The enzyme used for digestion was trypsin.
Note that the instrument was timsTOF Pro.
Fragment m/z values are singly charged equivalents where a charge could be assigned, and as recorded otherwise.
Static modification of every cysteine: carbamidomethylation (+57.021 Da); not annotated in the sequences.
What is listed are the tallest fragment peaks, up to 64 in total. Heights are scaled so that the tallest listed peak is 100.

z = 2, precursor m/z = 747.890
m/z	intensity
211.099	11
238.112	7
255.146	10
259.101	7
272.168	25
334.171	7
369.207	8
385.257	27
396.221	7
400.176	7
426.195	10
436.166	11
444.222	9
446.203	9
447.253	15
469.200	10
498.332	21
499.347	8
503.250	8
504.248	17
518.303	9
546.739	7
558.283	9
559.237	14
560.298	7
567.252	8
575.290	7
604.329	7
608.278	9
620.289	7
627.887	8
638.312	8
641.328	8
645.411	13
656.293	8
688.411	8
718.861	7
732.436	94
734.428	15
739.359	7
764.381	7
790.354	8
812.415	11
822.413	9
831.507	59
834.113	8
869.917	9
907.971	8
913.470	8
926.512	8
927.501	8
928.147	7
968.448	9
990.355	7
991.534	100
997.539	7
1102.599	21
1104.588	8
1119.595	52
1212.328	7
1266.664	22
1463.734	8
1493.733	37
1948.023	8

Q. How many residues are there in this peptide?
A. 12 amino acid residues.

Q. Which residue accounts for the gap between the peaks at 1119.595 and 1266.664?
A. Subtraction gives 147.069, which matches the residue mass of phenylalanine (F) (147.068).

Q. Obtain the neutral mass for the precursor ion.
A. 1493.765 Da = 2 × (m/z − 1.00728).

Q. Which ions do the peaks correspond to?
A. y2-NH3 255.146, y2 272.168, y3 385.257, int(FQC) 436.166, y4 498.332, b4 504.248, y9^2 560.298, y5 645.411, y6 732.436, y7 831.507, y8 991.534, y9 1119.595, y10 1266.664

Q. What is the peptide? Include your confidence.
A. {"DLFQCVSFIIPR": "99%"}